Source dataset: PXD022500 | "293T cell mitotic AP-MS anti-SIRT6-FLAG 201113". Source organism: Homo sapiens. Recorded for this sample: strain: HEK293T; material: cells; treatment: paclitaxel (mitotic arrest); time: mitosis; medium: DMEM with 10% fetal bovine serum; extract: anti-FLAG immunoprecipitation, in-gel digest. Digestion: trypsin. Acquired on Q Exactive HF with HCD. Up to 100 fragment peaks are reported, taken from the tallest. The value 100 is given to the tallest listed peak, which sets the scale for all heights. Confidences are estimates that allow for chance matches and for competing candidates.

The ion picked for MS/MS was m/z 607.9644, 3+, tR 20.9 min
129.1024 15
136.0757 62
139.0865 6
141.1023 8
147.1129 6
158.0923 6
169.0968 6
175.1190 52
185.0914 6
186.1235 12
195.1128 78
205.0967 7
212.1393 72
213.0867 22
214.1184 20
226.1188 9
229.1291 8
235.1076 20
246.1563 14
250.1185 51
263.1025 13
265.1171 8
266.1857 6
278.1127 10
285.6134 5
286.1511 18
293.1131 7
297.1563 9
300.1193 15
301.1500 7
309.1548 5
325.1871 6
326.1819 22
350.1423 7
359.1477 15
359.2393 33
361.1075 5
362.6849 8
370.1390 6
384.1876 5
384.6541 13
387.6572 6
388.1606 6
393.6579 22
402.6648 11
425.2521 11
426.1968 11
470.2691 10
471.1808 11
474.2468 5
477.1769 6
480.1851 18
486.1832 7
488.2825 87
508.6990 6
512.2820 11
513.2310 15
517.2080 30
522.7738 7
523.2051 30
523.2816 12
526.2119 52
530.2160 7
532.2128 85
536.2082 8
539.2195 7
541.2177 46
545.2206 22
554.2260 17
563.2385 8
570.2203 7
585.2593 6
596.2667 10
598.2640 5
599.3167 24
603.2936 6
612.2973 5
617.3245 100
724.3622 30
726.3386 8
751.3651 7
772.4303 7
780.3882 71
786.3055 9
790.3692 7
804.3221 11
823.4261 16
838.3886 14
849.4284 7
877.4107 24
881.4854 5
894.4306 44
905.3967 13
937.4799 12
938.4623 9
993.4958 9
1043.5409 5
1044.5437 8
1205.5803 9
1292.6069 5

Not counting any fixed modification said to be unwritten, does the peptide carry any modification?
Yes, the following: carbamidomethylation on the N-terminus.

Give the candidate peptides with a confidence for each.
1. (cam)-KMNVSPDVNYEELAR, 85%

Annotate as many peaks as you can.
  175.12 y1
  246.16 y2
  359.24 y3
  488.28 y4
  617.32 y5
  780.39 y6
  894.43 y7
  993.50 y8
  1292.61 y11
  186.12 b1
  309.15 b5++
  158.09 y1-NH3
  229.13 y2-NH3
  470.27 y4-H2O
  599.32 y5-H2O
  877.41 y7-NH3
  300.12 int SPD
  301.15 int NVS
  426.20 int PDVN
  136.08 Y immonium

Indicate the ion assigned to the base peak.
m/z 617.3245 is due to y5, that is, the last 5 residues (EELAR), charge 1+.